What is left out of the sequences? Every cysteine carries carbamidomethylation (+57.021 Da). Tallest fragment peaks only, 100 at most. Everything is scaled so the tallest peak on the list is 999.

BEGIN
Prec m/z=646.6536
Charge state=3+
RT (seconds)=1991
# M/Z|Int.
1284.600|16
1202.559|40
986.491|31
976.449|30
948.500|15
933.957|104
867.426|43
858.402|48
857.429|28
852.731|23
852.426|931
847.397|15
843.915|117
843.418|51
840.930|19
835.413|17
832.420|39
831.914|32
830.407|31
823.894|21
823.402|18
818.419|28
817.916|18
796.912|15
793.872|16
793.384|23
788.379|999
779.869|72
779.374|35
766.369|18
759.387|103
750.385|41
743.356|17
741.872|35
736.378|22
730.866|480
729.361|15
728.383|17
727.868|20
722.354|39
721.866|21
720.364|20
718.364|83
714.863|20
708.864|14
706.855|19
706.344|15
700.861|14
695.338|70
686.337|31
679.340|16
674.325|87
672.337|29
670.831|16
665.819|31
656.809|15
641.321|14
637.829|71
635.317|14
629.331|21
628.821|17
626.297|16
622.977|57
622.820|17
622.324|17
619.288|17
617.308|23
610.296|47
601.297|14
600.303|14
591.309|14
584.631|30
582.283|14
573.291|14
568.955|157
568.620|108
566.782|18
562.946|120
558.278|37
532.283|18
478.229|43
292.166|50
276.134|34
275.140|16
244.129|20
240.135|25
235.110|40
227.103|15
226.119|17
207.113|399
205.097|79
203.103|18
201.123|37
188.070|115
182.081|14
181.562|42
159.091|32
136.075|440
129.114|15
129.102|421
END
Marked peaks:
y13^2 788.38
y14^2 852.43
y12^2 730.87
imm. Y 136.08
a2 207.11
y14^3 M+1 568.96
y14-NH3^2 843.92
y14^3 568.62
y15^2 933.96
y11^2 674.33
y6 718.36
y1 205.10
y13-NH3^2 779.87
y15^3 622.98
y14-H2O^2 843.42
internal YK 292.17
y10^2 610.30
b4 478.23
b15^2 867.43
b2 235.11
y12-NH3^2 722.35
b14^2 M+1 832.42
y13-H2O^2 779.37
y2 276.13
imm. W 159.09
b14^2 831.91
y8 976.45
y5 617.31
y12-H2O^2 721.87
internal KD 244.13
b14-NH3^2 823.40
y9^2 566.78
y7 847.40
imm. R 129.11
b5 591.31
Matches:
- AYKDLQSREETRNAAW	near certain, 99%
Monoisotopic mass: 1936.9391 Da
Mass error: -0.1 ppm
Matched intensity: 69%
Neutral mass: 1936.939 Da
Order not shown by the fragments: R12-A14

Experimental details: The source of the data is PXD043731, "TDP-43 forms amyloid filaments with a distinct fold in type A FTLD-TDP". Sample origin: Homo sapiens. The sample was digested using chymotrypsin. Setup: Orbitrap Eclipse, HCD.